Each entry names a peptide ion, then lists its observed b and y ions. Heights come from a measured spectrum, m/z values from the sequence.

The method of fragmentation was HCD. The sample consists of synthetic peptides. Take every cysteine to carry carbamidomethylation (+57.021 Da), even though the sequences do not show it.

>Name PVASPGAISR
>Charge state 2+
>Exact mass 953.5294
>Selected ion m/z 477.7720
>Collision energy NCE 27
mz	Abund	Annotation
175.119	1	y1
197.128	37	b2
262.151	1	y2
268.166	17	b3
300.677	4	y6²⁺
344.193	1	y7²⁺
355.198	16	b4
503.294	4	y5
600.346	51	y6
687.378	27	y7
758.416	100	y8
857.484	15	y9
//

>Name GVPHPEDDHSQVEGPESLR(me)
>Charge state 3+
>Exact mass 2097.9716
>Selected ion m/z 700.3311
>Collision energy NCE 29
mz	Abund	Annotation
157.097	2	b2
189.135	3	y1
254.150	1	b3
389.251	2	y3
391.209	7	b4
492.712	3	b9²⁺
536.228	3	b10²⁺
600.257	10	b11²⁺
615.346	7	y5
626.818	4	y11²⁺
649.792	9	b12²⁺
672.367	19	y6
684.331	6	y12²⁺
714.313	6	b13²⁺
732.331	3	b7
742.824	2	b14²⁺
801.410	23	y7
806.366	2	y14²⁺
847.358	3	b8
854.892	100	y15²⁺
900.479	12	y8
923.422	6	y16²⁺
971.948	11	y17²⁺
984.417	3	b9
1028.537	5	y9
1115.569	5	y10
//

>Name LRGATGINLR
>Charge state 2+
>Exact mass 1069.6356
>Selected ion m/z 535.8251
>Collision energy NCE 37
mz	Abund	Annotation
175.119	50	y1
270.192	13	b2
288.203	6	y2
327.214	2	b3
392.227	3	b8²⁺
398.251	2	b4
402.246	6	y3
448.769	1	b9²⁺
479.283	13	y9²⁺
499.299	4	b5
515.330	4	y4
556.320	34	b6
572.352	16	y5
669.404	25	b7
673.399	20	y6
744.436	11	y7
783.447	46	b8
801.458	100	y8
896.531	9	b9
//

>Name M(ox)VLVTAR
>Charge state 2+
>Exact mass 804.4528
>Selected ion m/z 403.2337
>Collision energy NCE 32
mz	Abund	Annotation
175.119	17	y1
246.156	5	y2
247.111	15	b2
347.204	28	y3
360.195	13	b3
446.272	53	y4
559.356	100	y5
658.425	15	y6
//

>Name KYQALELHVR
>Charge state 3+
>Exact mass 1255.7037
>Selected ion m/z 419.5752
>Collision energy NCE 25
mz	Abund	Annotation
175.119	16	y1
206.127	43	y3²⁺
262.669	79	y4²⁺
274.187	37	y2
292.166	7	b2
302.676	3	b5²⁺
327.190	13	y5²⁺
367.198	4	b6²⁺
383.732	10	y6²⁺
411.246	100	y3
419.251	45	y7²⁺
483.280	28	y8²⁺
491.261	38	b4
492.269	19	b8²⁺
524.330	54	y4
541.803	2	b9²⁺
564.812	84	y9²⁺
604.345	21	b5
653.373	45	y5
733.388	36	b6
766.457	16	y6
837.494	34	y7
846.472	7	b7
965.553	2	y8
//

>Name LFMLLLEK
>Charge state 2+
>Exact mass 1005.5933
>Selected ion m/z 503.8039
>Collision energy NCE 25
mz	Abund	Annotation
147.113	2	y1
261.160	33	b2
276.155	3	y2
373.728	2	y6²⁺
389.239	5	y3
392.200	5	b3
447.262	4	y7²⁺
502.324	9	y4
505.284	2	b4
615.408	18	y5
618.368	1	b5
746.448	100	y6
893.516	27	y7
//

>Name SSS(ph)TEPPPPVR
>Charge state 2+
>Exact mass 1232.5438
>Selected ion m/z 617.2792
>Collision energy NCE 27
mz	Abund	Annotation
175.071	2	b2
175.119	5	y1
283.176	3	y5²⁺
331.703	38	y6²⁺
342.070	3	b3
371.240	2	y3
468.293	5	y4
565.346	12	y5
572.160	5	b5
662.398	100	y6
791.441	7	y7
892.489	3	y8
//

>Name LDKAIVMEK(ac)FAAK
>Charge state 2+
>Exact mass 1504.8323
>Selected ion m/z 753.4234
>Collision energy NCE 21
mz	Abund	Annotation
147.113	12	y1
218.150	10	y2
289.187	9	y3
357.213	12	b3
428.250	34	b4
436.255	10	y4
541.334	56	b5
606.361	10	y5
639.368	57	y11²⁺
640.403	37	b6
680.371	5	b12²⁺
696.881	12	y12²⁺
735.404	22	y6
771.443	11	b7
866.444	61	y7
900.486	5	b8
965.512	100	y8
1070.591	4	b9
1078.597	67	y9
1149.634	57	y10
1217.660	9	b10
1288.697	8	b11
1359.734	12	b12
//

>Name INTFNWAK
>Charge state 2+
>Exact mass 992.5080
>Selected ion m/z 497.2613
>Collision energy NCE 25
mz	Abund	Annotation
147.113	7	y1
218.150	5	y2
228.134	42	b2
329.182	8	b3
333.174	1	y5²⁺
383.698	2	y6²⁺
404.229	6	y3
440.719	3	y7²⁺
518.272	17	y4
665.341	25	y5
766.388	100	y6
776.373	2	b6
880.431	68	y7
//

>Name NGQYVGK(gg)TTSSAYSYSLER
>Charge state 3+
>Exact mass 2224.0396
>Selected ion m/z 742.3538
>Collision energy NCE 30
mz	Abund	Annotation
172.072	11	b2
175.119	18	y1
300.130	65	b3
304.162	6	y2
417.246	7	y3
463.194	26	b4
504.278	32	y4
562.262	13	b5
619.283	8	b6
667.341	47	y5
754.373	100	y6
832.400	18	y14²⁺
861.421	6	b7
881.934	10	y15²⁺
917.436	97	y7
963.466	16	y16²⁺
988.473	39	y8
1075.505	37	y9
1162.537	31	y10
1263.585	18	y11
1364.633	20	y12
//